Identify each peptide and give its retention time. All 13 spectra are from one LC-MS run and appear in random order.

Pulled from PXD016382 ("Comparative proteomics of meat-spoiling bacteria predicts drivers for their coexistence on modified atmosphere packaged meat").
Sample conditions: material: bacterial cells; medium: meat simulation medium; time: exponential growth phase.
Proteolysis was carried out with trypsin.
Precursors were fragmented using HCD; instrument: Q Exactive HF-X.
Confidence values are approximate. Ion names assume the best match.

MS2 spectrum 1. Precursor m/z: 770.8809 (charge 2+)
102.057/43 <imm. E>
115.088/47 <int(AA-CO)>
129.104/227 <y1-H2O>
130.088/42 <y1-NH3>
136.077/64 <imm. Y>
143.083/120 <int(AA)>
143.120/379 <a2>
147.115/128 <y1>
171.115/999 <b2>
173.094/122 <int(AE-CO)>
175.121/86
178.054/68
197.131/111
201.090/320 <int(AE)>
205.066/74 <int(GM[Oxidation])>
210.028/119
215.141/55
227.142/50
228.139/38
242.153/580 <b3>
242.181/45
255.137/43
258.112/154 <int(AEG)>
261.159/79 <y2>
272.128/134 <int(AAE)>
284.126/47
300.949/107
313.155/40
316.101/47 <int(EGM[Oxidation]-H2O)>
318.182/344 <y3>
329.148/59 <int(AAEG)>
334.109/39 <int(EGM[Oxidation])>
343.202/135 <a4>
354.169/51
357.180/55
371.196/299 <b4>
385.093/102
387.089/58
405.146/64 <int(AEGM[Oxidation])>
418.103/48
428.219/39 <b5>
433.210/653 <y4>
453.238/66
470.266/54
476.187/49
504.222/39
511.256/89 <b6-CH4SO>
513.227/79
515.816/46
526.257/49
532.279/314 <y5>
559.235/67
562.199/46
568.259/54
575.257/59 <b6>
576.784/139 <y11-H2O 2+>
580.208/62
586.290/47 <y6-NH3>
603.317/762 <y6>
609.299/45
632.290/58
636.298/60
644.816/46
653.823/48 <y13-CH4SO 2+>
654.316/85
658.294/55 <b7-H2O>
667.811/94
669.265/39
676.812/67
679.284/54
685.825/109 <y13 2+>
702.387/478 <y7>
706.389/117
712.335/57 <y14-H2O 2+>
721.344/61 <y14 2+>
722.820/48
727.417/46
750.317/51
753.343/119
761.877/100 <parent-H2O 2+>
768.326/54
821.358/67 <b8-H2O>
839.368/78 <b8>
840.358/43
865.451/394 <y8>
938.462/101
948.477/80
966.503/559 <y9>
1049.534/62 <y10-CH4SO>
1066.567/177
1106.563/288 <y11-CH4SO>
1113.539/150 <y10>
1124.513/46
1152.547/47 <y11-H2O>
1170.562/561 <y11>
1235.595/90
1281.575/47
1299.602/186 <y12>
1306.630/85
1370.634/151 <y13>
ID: VAAEGM[Oxidation]TYVAVDGNK
Probability: 99%
Lower-ranked matches: n/a
RT: 34.8 min

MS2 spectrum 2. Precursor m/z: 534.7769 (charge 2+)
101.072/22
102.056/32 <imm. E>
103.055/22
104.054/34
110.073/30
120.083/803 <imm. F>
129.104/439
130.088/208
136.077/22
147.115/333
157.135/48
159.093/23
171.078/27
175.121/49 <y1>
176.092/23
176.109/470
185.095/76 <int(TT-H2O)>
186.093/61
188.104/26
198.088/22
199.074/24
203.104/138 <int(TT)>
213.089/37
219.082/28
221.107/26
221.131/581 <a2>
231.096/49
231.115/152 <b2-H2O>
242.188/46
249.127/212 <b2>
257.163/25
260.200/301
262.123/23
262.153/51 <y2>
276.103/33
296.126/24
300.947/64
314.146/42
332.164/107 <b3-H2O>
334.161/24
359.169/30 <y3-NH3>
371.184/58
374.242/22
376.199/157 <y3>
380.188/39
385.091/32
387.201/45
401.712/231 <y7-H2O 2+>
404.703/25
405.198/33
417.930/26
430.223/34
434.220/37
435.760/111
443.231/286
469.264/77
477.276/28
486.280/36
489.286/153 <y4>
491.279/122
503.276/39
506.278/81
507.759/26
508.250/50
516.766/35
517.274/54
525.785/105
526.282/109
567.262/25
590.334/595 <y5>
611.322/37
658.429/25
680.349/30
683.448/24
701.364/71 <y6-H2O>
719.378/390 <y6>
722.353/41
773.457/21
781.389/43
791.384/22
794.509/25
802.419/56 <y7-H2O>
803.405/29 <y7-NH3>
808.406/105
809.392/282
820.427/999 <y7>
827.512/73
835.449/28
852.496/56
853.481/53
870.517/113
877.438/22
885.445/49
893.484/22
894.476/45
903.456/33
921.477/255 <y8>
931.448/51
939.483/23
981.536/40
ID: FTTETINSR
Probability: 99%
Lower-ranked matches: n/a
RT: 32.5 min

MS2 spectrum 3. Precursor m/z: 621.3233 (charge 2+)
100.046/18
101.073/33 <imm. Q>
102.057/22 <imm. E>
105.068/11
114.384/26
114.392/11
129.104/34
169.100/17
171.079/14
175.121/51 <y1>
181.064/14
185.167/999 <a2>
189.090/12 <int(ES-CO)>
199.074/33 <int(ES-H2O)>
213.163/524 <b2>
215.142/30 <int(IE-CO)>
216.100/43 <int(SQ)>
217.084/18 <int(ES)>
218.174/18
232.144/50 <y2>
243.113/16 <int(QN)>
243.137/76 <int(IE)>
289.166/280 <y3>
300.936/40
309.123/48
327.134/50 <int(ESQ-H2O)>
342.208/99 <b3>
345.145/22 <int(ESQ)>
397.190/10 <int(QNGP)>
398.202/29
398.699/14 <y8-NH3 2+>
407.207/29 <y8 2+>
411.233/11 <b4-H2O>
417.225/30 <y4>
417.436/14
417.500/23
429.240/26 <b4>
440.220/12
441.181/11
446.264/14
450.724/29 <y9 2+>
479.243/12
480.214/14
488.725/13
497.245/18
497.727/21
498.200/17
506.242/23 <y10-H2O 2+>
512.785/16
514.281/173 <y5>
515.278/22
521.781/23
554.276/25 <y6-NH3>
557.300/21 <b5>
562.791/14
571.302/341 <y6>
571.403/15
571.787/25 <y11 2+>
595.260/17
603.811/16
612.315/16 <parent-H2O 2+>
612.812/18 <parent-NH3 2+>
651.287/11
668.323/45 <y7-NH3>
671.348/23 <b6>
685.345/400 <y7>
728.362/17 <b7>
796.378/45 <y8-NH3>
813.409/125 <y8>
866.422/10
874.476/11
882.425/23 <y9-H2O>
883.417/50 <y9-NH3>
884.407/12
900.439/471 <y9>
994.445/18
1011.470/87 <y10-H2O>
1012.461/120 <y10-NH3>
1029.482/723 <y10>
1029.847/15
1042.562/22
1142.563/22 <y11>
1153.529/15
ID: VIESQNGPQGGR
Probability: 99%
Lower-ranked matches: n/a
RT: 23.3 min

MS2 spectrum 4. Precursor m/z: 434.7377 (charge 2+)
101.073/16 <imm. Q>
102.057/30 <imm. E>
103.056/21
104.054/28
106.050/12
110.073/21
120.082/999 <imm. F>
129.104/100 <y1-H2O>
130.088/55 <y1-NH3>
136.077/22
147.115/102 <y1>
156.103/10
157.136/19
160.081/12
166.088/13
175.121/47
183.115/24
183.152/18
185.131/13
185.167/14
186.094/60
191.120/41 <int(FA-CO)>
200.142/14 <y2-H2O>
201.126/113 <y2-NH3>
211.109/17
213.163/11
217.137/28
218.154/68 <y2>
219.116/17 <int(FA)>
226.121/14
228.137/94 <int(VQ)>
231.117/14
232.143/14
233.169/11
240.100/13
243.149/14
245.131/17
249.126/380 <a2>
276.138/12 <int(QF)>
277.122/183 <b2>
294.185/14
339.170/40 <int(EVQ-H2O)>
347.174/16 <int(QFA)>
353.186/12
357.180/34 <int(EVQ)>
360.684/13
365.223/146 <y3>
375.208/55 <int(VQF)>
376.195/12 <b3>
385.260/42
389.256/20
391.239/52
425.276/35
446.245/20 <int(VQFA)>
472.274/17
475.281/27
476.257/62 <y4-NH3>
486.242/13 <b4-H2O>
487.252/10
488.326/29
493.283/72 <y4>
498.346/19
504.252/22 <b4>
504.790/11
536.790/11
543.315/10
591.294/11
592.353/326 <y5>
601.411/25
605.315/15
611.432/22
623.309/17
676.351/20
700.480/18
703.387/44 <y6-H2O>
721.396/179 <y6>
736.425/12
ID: FEVQFAK
Probability: 99%
Lower-ranked matches: n/a
RT: 43.4 min

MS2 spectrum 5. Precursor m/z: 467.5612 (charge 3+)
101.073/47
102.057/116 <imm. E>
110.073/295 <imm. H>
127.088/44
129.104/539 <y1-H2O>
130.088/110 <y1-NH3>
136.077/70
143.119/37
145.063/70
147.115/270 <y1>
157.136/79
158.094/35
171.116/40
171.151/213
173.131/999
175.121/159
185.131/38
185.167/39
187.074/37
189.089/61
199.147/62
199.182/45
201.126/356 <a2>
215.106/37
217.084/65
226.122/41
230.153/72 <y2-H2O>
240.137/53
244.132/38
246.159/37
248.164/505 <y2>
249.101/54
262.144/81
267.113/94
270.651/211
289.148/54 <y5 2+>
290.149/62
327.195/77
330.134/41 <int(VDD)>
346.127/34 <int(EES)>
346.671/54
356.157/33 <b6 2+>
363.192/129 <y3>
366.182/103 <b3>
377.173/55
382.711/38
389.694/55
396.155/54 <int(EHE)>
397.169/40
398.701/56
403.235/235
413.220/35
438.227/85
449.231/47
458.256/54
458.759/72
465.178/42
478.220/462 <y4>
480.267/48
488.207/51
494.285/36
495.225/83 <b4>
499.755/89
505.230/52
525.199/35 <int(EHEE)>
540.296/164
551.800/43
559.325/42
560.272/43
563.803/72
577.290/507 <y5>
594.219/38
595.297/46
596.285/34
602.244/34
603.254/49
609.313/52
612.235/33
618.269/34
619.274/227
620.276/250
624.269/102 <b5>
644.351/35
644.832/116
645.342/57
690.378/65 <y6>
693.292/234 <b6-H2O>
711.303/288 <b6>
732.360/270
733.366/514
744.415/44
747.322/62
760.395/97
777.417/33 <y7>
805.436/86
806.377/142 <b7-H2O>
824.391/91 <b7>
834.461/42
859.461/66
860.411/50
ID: VEHEESLVDDTK
Probability: 99%
Lower-ranked matches: n/a
RT: 30.1 min

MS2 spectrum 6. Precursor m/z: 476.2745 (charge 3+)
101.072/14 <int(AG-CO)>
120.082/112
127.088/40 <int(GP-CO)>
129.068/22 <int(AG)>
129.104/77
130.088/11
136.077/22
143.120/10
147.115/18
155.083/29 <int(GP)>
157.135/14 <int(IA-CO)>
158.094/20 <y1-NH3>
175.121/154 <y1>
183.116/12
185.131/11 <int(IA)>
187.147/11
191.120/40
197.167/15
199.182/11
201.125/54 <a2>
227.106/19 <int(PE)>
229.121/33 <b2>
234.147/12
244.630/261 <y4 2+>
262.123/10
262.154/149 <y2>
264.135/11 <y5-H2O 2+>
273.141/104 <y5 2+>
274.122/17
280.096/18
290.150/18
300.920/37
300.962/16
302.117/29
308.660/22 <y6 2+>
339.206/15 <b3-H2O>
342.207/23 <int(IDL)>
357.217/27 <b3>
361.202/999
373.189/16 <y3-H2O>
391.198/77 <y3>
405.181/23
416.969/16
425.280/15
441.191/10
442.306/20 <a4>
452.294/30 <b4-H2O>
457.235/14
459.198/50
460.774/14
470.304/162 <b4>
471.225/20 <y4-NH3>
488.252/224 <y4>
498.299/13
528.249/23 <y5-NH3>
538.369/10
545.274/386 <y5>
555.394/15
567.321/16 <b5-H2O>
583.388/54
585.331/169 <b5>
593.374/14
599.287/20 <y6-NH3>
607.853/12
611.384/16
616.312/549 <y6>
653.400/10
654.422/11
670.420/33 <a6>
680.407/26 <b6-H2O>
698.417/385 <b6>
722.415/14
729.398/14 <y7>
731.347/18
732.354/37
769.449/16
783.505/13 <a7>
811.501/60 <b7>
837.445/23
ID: DLKIDLIAGPESR
Probability: 99%
Lower-ranked matches: n/a
RT: 51.4 min

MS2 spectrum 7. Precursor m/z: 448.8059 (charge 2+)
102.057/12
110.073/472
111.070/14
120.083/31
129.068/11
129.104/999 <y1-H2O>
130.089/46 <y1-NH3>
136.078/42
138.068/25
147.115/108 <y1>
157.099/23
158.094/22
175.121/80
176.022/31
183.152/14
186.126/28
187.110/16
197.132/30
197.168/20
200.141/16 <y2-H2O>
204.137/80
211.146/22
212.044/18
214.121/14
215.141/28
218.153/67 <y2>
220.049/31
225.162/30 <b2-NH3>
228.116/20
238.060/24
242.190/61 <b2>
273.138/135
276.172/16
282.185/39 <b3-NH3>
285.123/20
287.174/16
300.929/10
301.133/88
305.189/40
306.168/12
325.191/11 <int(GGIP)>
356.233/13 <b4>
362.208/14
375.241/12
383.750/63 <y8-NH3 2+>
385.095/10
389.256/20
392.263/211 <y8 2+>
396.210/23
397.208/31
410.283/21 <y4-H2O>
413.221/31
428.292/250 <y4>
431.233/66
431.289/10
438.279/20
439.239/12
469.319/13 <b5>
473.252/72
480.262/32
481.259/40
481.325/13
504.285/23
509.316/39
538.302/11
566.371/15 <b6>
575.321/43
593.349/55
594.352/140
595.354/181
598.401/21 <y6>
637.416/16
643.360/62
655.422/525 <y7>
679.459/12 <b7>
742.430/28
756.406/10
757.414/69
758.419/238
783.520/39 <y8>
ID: LKGGIPLAK
Probability: 99%
Lower-ranked matches: n/a
RT: 33.7 min

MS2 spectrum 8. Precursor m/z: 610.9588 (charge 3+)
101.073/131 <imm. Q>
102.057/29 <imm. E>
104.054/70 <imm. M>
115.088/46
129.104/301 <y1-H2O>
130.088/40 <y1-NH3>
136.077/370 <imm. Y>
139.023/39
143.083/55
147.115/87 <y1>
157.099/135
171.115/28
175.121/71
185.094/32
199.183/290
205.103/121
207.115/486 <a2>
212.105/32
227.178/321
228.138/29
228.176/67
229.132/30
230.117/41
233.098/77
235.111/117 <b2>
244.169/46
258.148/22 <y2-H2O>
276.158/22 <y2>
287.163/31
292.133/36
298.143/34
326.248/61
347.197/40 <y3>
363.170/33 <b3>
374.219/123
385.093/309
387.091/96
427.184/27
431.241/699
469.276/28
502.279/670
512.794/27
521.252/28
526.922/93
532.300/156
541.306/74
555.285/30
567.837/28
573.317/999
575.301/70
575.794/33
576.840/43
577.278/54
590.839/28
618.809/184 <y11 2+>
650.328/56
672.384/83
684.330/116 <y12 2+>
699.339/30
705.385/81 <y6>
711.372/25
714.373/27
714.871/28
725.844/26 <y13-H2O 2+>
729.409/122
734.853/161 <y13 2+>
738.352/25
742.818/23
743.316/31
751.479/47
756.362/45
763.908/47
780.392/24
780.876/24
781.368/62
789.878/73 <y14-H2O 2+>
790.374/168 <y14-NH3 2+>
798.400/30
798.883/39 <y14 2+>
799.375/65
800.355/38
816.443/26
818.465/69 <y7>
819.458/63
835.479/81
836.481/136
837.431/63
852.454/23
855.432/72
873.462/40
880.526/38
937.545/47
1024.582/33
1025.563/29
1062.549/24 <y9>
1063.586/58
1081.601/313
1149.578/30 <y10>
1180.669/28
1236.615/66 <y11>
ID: AYQTMSSDEIKTEAEK
Probability: 99%
Lower-ranked matches: n/a
RT: 34.4 min

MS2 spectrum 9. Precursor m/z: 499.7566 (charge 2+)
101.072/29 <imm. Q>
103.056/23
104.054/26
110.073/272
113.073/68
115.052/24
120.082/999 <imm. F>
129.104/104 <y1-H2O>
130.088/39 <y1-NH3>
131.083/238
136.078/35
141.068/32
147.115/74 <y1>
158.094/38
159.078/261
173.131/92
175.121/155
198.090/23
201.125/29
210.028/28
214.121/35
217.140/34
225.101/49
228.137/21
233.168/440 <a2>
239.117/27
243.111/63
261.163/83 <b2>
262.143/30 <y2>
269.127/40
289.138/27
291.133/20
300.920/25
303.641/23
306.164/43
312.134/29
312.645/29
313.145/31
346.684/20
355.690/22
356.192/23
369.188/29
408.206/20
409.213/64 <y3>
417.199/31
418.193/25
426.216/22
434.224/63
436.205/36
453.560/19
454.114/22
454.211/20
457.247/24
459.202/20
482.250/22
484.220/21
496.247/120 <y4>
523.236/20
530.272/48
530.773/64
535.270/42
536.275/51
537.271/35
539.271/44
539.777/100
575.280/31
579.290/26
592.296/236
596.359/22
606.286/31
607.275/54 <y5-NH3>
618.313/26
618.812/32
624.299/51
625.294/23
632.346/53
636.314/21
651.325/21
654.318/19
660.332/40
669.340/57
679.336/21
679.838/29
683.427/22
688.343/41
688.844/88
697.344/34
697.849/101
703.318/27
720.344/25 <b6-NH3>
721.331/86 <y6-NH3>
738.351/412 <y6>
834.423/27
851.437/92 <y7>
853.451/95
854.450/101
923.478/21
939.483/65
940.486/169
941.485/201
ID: FLNQSFDK
Probability: 99%
Lower-ranked matches: n/a
Probably co-isolated: TGTGTHSLFGTQMR (3+, m/z 498.58): b2 159.078, y1 175.121, y2 306.164, y3 434.224, y4 535.270, y5 592.296, y8 939.483
RT: 39.3 min

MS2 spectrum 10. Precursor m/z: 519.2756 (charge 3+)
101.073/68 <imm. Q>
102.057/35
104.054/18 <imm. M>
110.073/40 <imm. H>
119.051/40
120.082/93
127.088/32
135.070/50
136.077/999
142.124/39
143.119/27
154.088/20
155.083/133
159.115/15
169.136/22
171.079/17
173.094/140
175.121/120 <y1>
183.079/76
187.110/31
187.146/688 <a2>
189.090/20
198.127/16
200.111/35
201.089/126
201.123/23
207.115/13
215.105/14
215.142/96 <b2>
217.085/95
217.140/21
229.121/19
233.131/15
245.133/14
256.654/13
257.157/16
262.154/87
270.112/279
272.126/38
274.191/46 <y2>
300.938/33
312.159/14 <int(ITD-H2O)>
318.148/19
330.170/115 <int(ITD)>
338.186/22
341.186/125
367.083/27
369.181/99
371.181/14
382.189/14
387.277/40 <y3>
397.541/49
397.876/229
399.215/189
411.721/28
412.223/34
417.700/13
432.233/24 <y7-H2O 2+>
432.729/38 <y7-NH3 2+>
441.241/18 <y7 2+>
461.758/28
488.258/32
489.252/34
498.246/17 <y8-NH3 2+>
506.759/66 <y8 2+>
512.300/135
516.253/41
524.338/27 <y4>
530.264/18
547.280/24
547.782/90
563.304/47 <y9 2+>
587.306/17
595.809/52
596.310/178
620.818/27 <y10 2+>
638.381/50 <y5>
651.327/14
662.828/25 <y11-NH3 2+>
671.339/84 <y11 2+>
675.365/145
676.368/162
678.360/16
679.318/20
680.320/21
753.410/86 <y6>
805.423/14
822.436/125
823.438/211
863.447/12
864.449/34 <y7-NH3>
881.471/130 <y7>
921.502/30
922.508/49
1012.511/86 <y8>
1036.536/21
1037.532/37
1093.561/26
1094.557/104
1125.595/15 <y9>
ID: TITDLMQDNHIVR
Probability: 99%
Lower-ranked matches: n/a
RT: 46.7 min

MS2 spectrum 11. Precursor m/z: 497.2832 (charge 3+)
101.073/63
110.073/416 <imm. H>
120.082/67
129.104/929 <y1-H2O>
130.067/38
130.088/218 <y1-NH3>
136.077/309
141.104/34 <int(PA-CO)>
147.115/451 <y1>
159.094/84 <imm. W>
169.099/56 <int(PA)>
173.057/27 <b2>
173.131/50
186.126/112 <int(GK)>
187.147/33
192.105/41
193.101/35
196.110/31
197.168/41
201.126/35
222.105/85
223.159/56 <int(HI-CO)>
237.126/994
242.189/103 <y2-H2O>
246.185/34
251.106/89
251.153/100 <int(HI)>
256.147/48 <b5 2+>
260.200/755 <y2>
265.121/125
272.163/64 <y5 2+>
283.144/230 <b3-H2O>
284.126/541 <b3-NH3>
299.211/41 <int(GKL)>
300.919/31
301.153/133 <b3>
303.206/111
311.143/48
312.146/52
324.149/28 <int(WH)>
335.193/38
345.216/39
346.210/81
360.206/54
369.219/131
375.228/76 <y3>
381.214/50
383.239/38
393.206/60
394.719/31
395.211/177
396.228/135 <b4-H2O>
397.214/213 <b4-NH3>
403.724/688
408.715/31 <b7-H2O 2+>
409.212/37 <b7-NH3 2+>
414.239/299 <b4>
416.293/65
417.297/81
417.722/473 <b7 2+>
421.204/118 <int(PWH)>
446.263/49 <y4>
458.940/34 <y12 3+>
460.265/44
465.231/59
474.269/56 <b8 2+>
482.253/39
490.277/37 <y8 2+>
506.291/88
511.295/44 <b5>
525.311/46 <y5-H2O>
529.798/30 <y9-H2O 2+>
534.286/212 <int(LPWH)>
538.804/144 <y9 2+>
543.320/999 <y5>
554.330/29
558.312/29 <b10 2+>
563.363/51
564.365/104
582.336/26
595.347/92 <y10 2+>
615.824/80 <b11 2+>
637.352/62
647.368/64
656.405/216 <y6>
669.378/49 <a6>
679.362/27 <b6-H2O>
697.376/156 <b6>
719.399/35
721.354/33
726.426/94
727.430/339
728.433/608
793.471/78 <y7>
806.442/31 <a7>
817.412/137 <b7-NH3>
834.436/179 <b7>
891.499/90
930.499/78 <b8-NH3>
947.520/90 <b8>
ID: DGKLPWHIPADLK
Probability: 99%
Lower-ranked matches: n/a
Probably co-isolated: TYYFIGVK (2+, m/z 495.77): y2 246.185, b2 265.121, y3 303.206, y4 416.293, y5 563.363, y6 726.426
RT: 49.2 min

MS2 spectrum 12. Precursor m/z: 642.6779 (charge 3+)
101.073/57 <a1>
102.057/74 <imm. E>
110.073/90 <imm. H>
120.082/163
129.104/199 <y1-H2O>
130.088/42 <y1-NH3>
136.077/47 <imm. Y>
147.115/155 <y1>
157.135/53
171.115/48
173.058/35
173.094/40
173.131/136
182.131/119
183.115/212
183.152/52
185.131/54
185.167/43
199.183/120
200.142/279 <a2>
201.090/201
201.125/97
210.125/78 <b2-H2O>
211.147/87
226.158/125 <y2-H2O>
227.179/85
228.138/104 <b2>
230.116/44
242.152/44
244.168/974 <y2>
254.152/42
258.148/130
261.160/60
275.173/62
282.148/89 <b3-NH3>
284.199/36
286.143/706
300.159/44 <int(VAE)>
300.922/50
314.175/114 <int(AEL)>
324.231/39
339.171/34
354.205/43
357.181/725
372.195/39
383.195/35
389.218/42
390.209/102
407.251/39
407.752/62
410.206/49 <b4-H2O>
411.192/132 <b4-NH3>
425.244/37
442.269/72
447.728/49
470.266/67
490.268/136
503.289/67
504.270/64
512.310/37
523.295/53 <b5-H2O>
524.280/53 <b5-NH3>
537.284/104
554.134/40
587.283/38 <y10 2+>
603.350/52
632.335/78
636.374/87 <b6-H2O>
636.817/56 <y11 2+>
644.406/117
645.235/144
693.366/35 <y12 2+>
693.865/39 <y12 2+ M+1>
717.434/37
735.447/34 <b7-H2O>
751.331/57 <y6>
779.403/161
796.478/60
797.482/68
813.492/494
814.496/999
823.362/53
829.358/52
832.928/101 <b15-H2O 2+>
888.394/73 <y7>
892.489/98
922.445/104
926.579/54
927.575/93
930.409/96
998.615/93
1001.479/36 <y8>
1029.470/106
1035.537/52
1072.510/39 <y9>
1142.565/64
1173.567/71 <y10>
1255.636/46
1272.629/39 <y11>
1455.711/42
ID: QVAELIVTAIHNYDDPK
Probability: 99%
Lower-ranked matches: n/a
Probably co-isolated: DGLAIPLITQNK (2+, m/z 641.88): b2 173.058, y2 261.160, b3 286.143, b4 357.181, y3 389.218, b5 470.266, y4 490.268, y5 603.350, y7 813.492, y8 926.579
RT: 56.2 min

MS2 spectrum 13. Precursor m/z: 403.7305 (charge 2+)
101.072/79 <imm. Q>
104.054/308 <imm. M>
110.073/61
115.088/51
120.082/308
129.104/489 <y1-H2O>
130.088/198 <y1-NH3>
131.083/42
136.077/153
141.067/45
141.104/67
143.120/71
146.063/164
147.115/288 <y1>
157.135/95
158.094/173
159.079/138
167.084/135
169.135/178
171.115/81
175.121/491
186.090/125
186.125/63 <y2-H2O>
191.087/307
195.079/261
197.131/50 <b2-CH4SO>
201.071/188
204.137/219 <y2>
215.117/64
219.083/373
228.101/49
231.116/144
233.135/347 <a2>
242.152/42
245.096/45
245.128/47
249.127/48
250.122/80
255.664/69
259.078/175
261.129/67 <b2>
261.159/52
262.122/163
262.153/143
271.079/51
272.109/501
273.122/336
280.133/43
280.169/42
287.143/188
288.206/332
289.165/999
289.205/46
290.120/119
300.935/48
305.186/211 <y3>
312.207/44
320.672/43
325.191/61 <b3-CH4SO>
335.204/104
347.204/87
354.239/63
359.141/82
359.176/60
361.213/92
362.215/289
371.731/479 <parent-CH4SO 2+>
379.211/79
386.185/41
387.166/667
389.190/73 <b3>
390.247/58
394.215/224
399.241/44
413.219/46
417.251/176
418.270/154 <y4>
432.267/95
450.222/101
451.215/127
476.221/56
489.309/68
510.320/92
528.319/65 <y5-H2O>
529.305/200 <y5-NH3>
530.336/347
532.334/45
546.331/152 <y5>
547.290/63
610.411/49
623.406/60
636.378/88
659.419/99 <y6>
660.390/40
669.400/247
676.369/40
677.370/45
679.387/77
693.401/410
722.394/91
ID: M[Oxidation]LQLTGK
Probability: 99%
Lower-ranked matches: n/a
RT: 32.6 min